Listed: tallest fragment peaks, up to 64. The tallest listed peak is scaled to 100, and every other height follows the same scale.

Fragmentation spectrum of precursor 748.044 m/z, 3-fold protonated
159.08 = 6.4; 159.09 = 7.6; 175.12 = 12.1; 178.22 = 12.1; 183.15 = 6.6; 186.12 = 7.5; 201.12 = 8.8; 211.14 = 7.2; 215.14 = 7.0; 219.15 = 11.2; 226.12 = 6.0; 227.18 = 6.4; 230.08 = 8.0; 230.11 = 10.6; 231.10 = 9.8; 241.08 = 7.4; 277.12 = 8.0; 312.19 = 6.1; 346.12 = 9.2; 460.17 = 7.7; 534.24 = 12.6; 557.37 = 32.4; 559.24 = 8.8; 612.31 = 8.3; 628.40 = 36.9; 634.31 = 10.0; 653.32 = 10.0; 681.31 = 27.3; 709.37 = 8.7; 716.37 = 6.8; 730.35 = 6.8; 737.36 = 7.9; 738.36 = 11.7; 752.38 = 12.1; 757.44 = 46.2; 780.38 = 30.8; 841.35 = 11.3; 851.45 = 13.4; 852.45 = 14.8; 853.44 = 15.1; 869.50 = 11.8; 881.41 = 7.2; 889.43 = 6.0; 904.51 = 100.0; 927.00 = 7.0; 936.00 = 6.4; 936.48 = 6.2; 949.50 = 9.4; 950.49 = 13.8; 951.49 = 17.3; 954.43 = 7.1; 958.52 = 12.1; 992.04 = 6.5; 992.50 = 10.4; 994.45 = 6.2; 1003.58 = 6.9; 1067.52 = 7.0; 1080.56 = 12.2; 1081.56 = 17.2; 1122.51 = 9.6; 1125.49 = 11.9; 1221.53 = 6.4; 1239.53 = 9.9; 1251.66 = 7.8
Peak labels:
557.37	y5
628.40	y6 +A
757.44	y7 +E
904.51	y8 +F
1003.58	y9 +V
681.31	b5
780.38	b6 +V
1125.49	b9 +TED
1239.53	b10 +N
716.37	b6-CH4SO
1221.53	b10-H2O
219.15	a2
653.32	a5
201.12	int. VT
215.14	int. TI
230.08	int. DN
231.10	int. TE
277.12	int. FE
312.19	int. PTI
346.12	int. TED
460.17	int. TEDN
534.24	int. VC[+71.0371]M[+15.9949]L
Sequence: FVC[+71.0371]M[+15.9949]LVTEDNVFEAPTIVK, probability 70%

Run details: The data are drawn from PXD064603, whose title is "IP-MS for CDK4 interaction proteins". In terms of species, the sample is from Homo sapiens. Proteolytic enzyme: trypsin. Which instrument and fragmentation? Orbitrap Fusion Lumos and HCD.